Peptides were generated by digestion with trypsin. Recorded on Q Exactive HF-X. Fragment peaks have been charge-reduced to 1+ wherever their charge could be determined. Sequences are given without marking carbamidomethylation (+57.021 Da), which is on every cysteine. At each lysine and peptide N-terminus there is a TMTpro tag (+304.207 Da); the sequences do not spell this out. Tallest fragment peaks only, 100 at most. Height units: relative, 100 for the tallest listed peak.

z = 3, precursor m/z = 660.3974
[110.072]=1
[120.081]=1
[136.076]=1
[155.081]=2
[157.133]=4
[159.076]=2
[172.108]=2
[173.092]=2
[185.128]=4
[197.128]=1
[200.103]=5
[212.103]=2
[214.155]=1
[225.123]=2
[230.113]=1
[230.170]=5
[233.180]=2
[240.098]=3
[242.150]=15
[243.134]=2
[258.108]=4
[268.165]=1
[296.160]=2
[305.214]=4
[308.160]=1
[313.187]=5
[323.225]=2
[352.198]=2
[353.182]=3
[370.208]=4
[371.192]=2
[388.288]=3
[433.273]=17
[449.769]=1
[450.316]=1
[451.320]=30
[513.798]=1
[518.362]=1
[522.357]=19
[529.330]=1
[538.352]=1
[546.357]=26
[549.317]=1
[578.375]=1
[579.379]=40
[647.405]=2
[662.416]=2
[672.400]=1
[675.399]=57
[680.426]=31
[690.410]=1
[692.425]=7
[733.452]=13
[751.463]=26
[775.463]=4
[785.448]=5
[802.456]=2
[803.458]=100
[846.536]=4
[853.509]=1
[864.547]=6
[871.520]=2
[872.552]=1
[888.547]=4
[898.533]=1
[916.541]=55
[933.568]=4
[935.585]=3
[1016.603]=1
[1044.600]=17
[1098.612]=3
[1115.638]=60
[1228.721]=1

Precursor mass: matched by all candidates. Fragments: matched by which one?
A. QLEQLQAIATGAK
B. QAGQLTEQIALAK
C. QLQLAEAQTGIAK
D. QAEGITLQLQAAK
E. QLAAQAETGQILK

QLEQLQAIATGAK, candidate A. b and y ions matched in the spectrum: 15 for A, 3 for B, 4 for C, 5 for D and 3 for E.

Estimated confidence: 0.99
Matched peaks:
ion	m/z
b4	803.458
b7	1115.638
b3	675.399
b5	916.541
y3	579.379
y4	680.426
y1	451.320
b2	546.357
y5	751.463
y2	522.357
b6	1044.600
b1	433.273
int QL	242.150
y5-H2O	733.452
y6	864.547
int QA	200.103
int LQA	313.187
b4-H2O	785.448
intact tag	305.214
int AI	185.128
a5	888.547
a4	775.463
int QLQ	370.208
int EQ	258.108
y6-H2O	846.536
int AI-CO	157.133
b7-NH3	1098.612
y7	935.585
int EQ-H2O	240.098
int LEQ-H2O	353.182
int LE-H2O	225.123
int AT	173.092
int QA-CO	172.108
y4-H2O	662.416
int LE	243.134
int LEQ	371.192
int AT-H2O	155.081
int TG	159.076
a3	647.405
int ATG-H2O	212.103
b5-H2O	898.533
b8	1228.721
a2	518.362
b2-NH3	529.330
int ATG	230.113
int QL-CO	214.155
a6	1016.603